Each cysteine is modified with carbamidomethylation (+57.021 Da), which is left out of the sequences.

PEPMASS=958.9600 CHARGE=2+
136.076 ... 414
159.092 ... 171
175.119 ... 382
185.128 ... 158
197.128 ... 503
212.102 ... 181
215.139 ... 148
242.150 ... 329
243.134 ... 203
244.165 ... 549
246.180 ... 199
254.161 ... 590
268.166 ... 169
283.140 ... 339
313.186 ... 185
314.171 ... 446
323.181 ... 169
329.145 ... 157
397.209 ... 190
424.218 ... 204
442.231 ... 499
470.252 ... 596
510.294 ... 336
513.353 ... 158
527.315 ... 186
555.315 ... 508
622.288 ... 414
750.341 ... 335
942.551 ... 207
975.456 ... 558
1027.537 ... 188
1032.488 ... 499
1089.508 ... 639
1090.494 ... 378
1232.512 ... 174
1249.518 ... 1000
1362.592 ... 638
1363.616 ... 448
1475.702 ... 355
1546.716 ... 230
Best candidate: GALEALLCGGPQGACSEKV, 0.99
Molecular formula: C79H133N23O28S2; Theoretical neutral mass: 1915.9132 Da; Precursor error: -4.0 ppm; Bond coverage: 11 of 18; Source protein: Marginal zone B- and B1-cell-specific protein (MZB1, Q8WU39); Location: 164-182; Taxon: Homo sapiens
Peak assignments: 246.180 [y2], 622.288 [y5], 750.341 [y7], 975.456 [y9], 1032.488 [y10], 1089.508 [y11], 1249.518 [y12], 1362.592 [y13], 1475.702 [y14], 1546.716 [y15], 242.150 [b3], 442.231 [b5], 555.315 [b6], 1232.512 [y12-NH3], 424.218 [b5-H2O], 527.315 [a6], 185.128 [int. AL], 212.102 [int. GGP], 215.139 [int. LE-CO], 243.134 [int. LE], 283.140 [int. GPQ], 314.171 [int. ALE]

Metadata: The sample material stems from Homo sapiens. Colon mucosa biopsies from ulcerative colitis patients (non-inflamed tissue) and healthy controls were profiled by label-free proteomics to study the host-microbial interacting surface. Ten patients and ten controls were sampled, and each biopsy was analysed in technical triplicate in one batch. Sample conditions: material: colon mucosa biopsy (sigmoid); clinical group: ulcerative colitis (non-inflamed tissue); method: nanoLC C18, Q Exactive Plus, positive DDA, label-free. Tandem mass spectra were obtained by HCD.